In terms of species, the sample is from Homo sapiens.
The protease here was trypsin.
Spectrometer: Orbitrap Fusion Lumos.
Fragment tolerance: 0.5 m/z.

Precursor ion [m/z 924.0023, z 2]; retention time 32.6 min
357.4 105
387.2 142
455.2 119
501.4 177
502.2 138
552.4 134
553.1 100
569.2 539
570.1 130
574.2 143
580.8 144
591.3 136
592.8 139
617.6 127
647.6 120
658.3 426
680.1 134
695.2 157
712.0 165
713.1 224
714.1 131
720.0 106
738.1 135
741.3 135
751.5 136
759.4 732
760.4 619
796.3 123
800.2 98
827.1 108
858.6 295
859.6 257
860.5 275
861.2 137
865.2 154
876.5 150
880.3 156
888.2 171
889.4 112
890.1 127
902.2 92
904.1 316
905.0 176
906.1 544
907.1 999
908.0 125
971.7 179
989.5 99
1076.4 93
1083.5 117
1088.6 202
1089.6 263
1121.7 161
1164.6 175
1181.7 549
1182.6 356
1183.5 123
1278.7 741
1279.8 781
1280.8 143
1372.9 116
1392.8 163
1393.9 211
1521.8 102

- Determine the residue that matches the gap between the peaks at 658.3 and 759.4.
  The residue mass of threonine (T) is 101.0, which matches the gap of 101.1.

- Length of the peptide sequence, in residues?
  17 residues long.

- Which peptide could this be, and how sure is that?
  PDLENPPLLVTPSQQAK
Assignment confidence: near certain, 99%

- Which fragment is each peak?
  b4: 455.2
b5: 569.2
b5 isotope: 570.1
y6: 658.3
y7: 759.4
y8: 858.6
b8: 876.5
y9: 971.7
b9: 989.5
b10: 1088.6
y11: 1181.7
y11 isotope: 1182.6
y12: 1278.7
y13: 1392.8
y14: 1521.8

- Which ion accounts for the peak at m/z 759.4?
  Peak m/z 759.4 -> y7: the last 7 residues (TPSQQAK), charge 1+.

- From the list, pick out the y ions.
  y6, y7, y8, y9, y11, y12, y13 and y14.